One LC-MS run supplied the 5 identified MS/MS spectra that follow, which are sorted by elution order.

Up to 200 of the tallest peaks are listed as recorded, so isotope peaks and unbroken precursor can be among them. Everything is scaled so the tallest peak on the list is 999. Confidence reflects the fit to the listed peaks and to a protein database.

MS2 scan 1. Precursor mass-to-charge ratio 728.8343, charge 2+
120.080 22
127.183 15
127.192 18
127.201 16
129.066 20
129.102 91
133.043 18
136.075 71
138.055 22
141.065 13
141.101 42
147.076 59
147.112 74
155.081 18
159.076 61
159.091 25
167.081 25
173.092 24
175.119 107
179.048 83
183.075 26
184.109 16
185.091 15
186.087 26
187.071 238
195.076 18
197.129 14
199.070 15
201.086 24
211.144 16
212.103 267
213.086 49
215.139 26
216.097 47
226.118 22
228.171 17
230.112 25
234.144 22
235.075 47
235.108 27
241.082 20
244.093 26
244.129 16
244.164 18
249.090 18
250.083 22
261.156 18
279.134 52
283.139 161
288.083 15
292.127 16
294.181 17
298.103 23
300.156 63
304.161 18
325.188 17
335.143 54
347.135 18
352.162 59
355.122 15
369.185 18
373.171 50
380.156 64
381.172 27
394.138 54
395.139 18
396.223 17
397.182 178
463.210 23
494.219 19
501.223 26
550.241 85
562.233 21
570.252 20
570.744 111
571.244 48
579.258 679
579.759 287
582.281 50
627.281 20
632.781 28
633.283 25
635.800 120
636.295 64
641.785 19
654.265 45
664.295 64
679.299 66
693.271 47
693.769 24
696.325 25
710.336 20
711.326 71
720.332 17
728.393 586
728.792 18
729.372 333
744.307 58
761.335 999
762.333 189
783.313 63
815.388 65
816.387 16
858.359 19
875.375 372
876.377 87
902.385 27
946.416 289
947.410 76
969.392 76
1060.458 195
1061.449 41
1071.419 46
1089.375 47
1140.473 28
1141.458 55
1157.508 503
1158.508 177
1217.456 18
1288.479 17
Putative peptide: GELPNANPNSQC[+57.0215]R
Confidence in the match: 99%
Not ruled out: none
Mods: carbamidomethylation on C12; Theoretical neutral mass: 1455.6525 Da; Share of listed intensity explained: 62%; Observed mass: 1455.654 Da
Explained peaks: y6 761.335, y10^2 579.258, y10 1157.508, y7 875.375, y8 946.416, y10^2 13C 579.759, PN internal 212.103, b2 187.071, y9 1060.458, y6 13C 762.333, PNAN internal 397.182, y10 13C 1158.508, PNA internal 283.139, y11^2 635.800, y10-NH3^2 570.744, y1 175.119, y7 13C 876.377, y4 550.241, y8 13C 947.410, b7-NH3 679.299, b3 300.156, a2 159.076, y6-NH3 744.307, b6 582.281, y10-NH3^2 13C 571.244, SQ internal 216.097, y10-NH3 1140.473, y6^2 381.172, NA internal 186.087, b7 696.325, y3 463.210, y11-NH3^2 627.281, y10-H2O^2 570.252, y7-NH3 858.359, b5-NH3 494.219, immonium C(cam) 133.043, LPN internal 325.188, LPNA internal 396.223, PN-CO internal 184.109, LP internal 211.144

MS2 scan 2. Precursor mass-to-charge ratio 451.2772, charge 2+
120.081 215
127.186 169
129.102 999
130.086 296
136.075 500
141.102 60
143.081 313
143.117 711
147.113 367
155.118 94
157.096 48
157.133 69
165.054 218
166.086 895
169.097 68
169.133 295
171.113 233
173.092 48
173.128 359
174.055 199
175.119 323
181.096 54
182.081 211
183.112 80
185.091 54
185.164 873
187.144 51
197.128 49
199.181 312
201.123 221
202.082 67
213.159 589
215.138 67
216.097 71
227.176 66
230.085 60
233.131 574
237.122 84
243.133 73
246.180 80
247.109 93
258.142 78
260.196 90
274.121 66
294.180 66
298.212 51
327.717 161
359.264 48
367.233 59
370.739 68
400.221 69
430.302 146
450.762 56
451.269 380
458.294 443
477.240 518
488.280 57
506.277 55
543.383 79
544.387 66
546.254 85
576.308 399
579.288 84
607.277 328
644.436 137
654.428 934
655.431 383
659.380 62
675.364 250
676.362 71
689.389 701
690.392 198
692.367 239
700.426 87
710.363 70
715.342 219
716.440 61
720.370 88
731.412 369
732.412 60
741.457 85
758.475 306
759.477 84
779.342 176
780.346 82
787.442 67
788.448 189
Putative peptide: AANTLAIVK as its M+1 isotope
Confidence in the match: 90%
Not ruled out: none
Mods: none; Theoretical neutral mass: 899.5440 Da; Share of listed intensity explained: 16%; Observed mass: 900.540 Da (M+1 peak)
Explained peaks: y1-H2O 129.102, y1 147.113, b2 143.081, y7 758.475, y1-NH3 130.086, y4 430.302, y6 644.436, y7 13C 759.477, y2 246.180, y5 543.383, y7-H2O^2 370.739, y5 13C 544.387, y3 359.264

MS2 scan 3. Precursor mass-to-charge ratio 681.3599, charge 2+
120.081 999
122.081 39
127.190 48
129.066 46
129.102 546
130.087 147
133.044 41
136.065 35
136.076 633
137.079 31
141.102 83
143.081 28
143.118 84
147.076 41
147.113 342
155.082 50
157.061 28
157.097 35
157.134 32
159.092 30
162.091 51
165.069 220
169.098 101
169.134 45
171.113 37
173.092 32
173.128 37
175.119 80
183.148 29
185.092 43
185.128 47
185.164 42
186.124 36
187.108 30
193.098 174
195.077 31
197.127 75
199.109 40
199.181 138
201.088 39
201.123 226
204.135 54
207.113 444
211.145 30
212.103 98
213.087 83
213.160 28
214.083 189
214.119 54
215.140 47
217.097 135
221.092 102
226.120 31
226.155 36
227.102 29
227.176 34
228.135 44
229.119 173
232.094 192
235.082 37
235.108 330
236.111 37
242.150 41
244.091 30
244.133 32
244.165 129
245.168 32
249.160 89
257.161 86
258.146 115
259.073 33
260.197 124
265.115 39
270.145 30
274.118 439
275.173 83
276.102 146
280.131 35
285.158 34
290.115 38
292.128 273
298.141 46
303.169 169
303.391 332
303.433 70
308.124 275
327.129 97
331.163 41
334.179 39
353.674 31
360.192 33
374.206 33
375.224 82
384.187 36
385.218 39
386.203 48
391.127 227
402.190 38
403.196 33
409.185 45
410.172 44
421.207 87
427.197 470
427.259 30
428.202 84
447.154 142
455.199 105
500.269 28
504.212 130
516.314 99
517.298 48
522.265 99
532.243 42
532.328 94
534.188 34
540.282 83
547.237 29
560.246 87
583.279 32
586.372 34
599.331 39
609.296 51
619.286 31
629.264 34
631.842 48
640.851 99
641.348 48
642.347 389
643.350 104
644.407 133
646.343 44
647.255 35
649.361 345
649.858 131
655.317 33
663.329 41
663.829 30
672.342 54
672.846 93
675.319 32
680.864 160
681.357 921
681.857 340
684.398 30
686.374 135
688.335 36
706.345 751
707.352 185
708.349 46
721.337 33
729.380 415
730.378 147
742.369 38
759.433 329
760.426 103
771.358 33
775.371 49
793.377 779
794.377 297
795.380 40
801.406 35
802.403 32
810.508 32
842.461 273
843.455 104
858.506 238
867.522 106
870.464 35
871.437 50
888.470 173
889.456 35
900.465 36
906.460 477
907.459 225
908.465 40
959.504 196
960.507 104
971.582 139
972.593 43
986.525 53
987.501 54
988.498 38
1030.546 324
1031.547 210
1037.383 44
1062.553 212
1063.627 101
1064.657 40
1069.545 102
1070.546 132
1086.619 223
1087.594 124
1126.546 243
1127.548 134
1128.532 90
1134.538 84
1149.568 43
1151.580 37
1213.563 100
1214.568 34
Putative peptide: SSGVAAELEEQIK as its M+1 isotope
Confidence in the match: 90%
Not ruled out: none
Mods: none; Theoretical neutral mass: 1359.6882 Da; Share of listed intensity explained: 15%; Observed mass: 1360.705 Da (M+1 peak)
Explained peaks: y1-H2O 129.102, y1 147.113, y6 759.433, y9 1030.546, y9 13C 1031.547, y8 959.504, b3 232.094, b3-H2O 214.083, y7 888.470, a4 303.169, y1-NH3 130.087, y2 260.197, y8 13C 960.507, parent-NH3^2 13C 672.846, parent-NH3^2 672.342, y7-NH3 871.437, y4 517.298, y5 646.343, a2 147.076, b4 331.163, b5-H2O 384.187, y7-H2O 870.464, b2-H2O 157.061, y4-NH3 500.269

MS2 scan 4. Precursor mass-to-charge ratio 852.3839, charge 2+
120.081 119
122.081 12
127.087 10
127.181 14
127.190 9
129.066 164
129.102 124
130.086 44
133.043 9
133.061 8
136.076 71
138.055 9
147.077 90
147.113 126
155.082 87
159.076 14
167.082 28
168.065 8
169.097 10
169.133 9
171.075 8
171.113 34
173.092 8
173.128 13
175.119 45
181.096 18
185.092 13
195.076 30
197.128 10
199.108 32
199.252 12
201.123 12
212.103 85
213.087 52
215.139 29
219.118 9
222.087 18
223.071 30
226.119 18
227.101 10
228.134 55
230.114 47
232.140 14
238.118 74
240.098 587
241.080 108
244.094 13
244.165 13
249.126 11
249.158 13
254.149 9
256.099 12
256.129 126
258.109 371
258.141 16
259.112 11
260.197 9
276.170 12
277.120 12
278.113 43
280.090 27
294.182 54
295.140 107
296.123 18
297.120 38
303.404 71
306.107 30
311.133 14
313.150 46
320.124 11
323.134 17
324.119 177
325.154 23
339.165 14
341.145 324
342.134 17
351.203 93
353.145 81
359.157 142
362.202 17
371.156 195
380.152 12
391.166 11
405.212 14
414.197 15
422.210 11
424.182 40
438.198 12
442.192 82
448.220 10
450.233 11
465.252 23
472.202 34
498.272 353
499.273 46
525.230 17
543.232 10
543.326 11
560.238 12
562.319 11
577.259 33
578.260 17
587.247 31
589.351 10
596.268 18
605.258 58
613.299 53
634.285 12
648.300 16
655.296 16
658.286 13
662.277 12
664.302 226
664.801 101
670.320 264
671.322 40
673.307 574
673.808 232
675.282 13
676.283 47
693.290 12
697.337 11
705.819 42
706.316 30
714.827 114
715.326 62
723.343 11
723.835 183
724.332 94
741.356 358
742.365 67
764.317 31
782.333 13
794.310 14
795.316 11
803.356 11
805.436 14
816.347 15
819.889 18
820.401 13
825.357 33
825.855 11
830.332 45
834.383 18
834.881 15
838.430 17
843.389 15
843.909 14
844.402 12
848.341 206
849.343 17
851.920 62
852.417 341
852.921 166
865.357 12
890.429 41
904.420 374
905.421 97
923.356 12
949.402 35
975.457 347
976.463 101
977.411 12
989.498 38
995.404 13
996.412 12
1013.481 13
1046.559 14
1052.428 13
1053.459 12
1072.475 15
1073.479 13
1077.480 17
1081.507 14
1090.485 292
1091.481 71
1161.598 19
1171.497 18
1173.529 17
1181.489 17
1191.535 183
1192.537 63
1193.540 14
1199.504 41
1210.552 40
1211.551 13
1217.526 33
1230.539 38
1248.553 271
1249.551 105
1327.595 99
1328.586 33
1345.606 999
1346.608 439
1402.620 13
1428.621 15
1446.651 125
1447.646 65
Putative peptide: EQTPGTDAYAGDFGFK
Confidence in the match: 99%
Not ruled out: none
Mods: none; Theoretical neutral mass: 1702.7475 Da; Share of listed intensity explained: 73%; Observed mass: 1702.753 Da
Explained peaks: y13 1345.606, b2-H2O 240.098, y13^2 673.307, y13 13C 1346.608, y8 904.420, b2 258.109, y7 741.356, y4 498.272, y9 975.457, b3-H2O 341.145, y10 1090.485, y12 1248.553, y6 670.320, y13^2 13C 673.808, y13-H2O^2 664.302, PGTD internal 371.156, y11 1191.535, y14^2 723.835, AG internal 129.066, b3 359.157, y1 147.113, TPG internal 256.129, y14 1446.651, y1-H2O 129.102, immonium F 120.081, y14-H2O^2 714.827, b2-NH3 241.080, y12 13C 1249.551, y13-H2O^2 13C 664.801, y9 13C 976.463, y13-H2O 1327.595, y8 13C 905.421, y14^2 13C 724.332, y3 351.203, PG internal 155.082, PGTDA internal 442.192, TPG-H2O internal 238.118, immonium Y 136.076, y10 13C 1091.481, y7 13C 742.365, y14 13C 1447.646, y11 13C 1192.537, y14-H2O^2 13C 715.326, PGTDAY internal 605.258, y2 294.182, y5 613.299, a2 230.114, y4 13C 499.273, y1-NH3 130.086, y6 13C 671.322, y12-H2O 1230.539, TP-CO internal 171.113, y13-H2O 13C 1328.586, TP internal 199.108, TP-H2O internal 181.096, y11^2 596.268, b3-NH3 342.134, y11-H2O 1173.529, y10-H2O 1072.475, GT internal 159.076, y11 13C2 1193.540, b8-H2O 782.333, AGD internal 244.094, y10-H2O 13C 1073.479, b4-H2O 438.198, y2-H2O 276.170, GDF internal 320.124, y7-H2O 723.343, b2 13C 259.112, PG-CO internal 127.087

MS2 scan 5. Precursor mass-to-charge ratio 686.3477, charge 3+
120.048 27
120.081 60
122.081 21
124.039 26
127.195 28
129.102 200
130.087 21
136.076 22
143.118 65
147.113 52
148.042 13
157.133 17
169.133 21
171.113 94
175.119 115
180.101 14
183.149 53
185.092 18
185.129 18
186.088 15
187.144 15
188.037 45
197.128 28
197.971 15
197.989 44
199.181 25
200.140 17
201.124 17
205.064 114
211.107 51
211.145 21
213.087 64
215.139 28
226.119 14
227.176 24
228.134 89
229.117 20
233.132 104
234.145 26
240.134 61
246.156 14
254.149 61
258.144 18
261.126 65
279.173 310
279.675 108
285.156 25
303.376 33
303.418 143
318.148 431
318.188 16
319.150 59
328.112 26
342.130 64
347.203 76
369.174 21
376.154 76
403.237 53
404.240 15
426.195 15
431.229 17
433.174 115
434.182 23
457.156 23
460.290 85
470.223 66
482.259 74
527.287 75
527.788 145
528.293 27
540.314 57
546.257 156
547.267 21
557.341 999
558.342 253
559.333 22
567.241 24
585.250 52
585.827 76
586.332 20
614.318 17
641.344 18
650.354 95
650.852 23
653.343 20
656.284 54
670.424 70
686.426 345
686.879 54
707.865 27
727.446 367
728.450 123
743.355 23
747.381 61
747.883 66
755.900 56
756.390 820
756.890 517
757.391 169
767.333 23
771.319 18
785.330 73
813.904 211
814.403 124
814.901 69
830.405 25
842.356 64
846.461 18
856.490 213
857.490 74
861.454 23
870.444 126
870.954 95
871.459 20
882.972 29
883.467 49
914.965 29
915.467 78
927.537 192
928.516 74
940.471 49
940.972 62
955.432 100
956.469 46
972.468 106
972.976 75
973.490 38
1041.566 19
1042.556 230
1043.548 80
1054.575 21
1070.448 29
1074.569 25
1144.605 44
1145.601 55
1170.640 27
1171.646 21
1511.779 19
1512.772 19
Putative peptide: LGMIDPEEKDAEGLPLTAR as its M+2 isotope
Confidence in the match: 90%
Not ruled out: none
Mods: none; Theoretical neutral mass: 2054.0354 Da; Share of listed intensity explained: 32%; Observed mass: 2056.021 Da (M+2 peak)
Explained peaks: y5 557.341, y7 727.446, y5^2 279.173, y5 13C 558.342, y10 1042.556, y8 856.490, y7 13C 728.450, y1 175.119, y5^2 13C 279.675, y12^2 650.354, b2 171.113, y4 460.290, y11^2 585.827, y3 347.203, y8 13C 857.490, y6 670.424, a2 143.118, DPE internal 342.130, y5-NH3 540.314, y11 1170.640, y12^2 13C 650.852, y11 13C 1171.646, y11^2 13C 586.332, y12-H2O^2 641.344, y2 246.156

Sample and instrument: The protease here was trypsin. Ion dissociation was performed by HCD.